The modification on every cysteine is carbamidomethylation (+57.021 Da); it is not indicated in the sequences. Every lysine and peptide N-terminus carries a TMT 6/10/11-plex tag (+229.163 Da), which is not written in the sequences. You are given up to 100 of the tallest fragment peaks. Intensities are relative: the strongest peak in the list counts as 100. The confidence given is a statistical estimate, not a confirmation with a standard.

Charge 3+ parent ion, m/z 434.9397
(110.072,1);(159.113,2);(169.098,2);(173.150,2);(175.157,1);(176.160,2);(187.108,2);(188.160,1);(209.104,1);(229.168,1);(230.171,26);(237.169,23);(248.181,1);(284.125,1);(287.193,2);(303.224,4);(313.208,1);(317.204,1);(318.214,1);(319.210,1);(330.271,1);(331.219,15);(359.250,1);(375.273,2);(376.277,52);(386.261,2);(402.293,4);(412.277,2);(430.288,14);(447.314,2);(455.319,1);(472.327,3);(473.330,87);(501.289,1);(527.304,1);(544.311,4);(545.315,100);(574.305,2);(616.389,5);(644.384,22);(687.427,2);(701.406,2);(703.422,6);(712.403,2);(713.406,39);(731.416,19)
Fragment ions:
y1 +K 376.28
y2 +P 473.33
y2++ 237.17
b1 +T 331.22
b2 +V 430.29
b3 +N(+0.98) 545.32
b4 +V 644.38
b5 +S 731.42
y1-NH3 359.25
y2-H2O 455.32
b2-H2O 412.28
b3-H2O 527.30
b5-H2O 713.41
a1 303.22
a2 402.29
a4 616.39
a5 703.42
int VS-CO 159.11
int VS-H2O 169.10
int VS 187.11
tag ion 230.17
Likeliest peptide: TVN(+0.98)VSVPK (99%)
Precursor error: +0.9 ppm
Taxon: Mus musculus
Precursor neutral mass: 1301.797 Da
Order not fixed by the main ion series: none

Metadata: This sample is of Mus musculus origin. Conditions of this sample: strain: C57BL/6J; material: pancreatic islets.